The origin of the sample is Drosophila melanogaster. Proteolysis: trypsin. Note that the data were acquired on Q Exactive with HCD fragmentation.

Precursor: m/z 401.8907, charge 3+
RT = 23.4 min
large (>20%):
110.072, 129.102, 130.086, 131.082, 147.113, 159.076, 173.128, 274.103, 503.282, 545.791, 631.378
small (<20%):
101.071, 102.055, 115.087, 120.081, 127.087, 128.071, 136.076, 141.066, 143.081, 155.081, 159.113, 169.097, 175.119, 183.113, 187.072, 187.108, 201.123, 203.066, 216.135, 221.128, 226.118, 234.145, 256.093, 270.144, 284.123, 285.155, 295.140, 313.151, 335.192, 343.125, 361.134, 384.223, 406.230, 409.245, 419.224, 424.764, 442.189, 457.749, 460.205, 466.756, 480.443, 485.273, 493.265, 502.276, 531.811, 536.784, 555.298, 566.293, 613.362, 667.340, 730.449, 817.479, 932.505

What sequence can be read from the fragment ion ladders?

The 3+ precursor ion, m/z 401.8907, has neutral mass 1202.650 Da.

With water plus a proton (19.018) as the starting point, the y ladder from the C-terminus reads:
y1 147.113: +128.095 = K
y2 234.145: +87.032 = S
y3 335.192: +101.047 = T
y4 406.230: +71.038 = A
y5 503.282: +97.052 = P
y6 631.378: +128.096 = K
y7 730.449: +99.071 = V
y8 817.479: +87.030 = S
y9 932.505: +115.026 = D
MH+ - last y ion: 271.15 = a gap (residues unknown)

Together the steps give <271.15>DSVKPATSK, with each open stretch written as its mass.

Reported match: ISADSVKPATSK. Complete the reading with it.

271.15: ISA, 271.153 by calculation
The peptide's calculated mass is 1202.651 Da.

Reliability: 0.99
Marked peaks:
- 147.113: y1
- 234.145: y2
- 335.192: y3
- 406.230: y4
- 503.282: y5
- 631.378: y6
- 730.449: y7
- 817.479: y8
- 409.245: y8²⁺
- 932.505: y9
- 466.756: y9²⁺
- 502.276: y10²⁺
- 545.791: y11²⁺
- 201.123: b2
- 129.102: y1-H2O
- 130.086: y1-NH3
- 216.135: y2-H2O
- 485.273: y5-H2O
- 613.362: y6-H2O
- 457.749: y9-H2O²⁺
- 493.265: y10-H2O²⁺
- 536.784: y11-H2O²⁺
- 183.113: b2-H2O
- 173.128: a2
- 131.082: SA-CO internal
- 141.066: SA-H2O internal
- 159.076: SA internal
- 159.113: SV-CO internal
- 169.097: PA internal
- 187.072: AD internal
- 187.108: SV internal
- 203.066: DS internal
- 256.093: SAD-H2O internal
- 270.144: PAT internal
- 274.103: SAD internal
- 361.134: SADS internal